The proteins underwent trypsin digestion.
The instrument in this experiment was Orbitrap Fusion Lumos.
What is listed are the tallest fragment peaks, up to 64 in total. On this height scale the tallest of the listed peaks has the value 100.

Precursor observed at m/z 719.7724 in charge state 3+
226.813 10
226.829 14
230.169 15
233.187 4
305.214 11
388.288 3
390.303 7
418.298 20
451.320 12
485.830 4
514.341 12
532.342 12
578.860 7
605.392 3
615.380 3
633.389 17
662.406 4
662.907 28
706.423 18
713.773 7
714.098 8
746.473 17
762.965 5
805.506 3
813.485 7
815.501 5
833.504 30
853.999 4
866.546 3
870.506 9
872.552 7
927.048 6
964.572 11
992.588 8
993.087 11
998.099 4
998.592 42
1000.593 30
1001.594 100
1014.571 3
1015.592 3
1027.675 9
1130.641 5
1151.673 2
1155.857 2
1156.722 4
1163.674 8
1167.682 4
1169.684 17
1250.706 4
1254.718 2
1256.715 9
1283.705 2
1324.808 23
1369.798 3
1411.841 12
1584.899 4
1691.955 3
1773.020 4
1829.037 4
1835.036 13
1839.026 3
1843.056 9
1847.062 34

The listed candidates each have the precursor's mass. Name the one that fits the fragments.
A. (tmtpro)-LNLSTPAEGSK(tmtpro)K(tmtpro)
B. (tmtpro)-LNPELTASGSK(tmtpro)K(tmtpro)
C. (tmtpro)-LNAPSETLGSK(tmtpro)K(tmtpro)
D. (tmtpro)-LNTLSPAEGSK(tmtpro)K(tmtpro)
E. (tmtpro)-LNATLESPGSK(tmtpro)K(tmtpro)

D; (tmtpro)-LNTLSPAEGSK(tmtpro)K(tmtpro). The counts of b and y ions that match are 16 for A, 10 for B, 10 for C, 21 for D and 10 for E.

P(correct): 99%
Fragment matches: y1+ = 451.32, y3++ = 485.83, y4+ = 1027.68, y4++ = 514.34, y5+ = 1156.72, y5++ = 578.86, y7+ = 1324.81, y7++ = 662.91, y8+ = 1411.84, y8++ = 706.42, y9++ = 762.97, y10++ = 813.49, y11++ = 870.51, b1+ = 418.30, b2+ = 532.34, b3+ = 633.39, b4+ = 746.47, b5+ = 833.50, b7+ = 1001.59, b8+ = 1130.64, b11++ = 854.00, b3-H2O+ = 615.38, b5-H2O+ = 815.50, a1+ = 390.30, a3+ = 605.39, a5+ = 805.51, p-H2O+++ = 713.77, p-NH3+++ = 714.10, tag ion = 305.21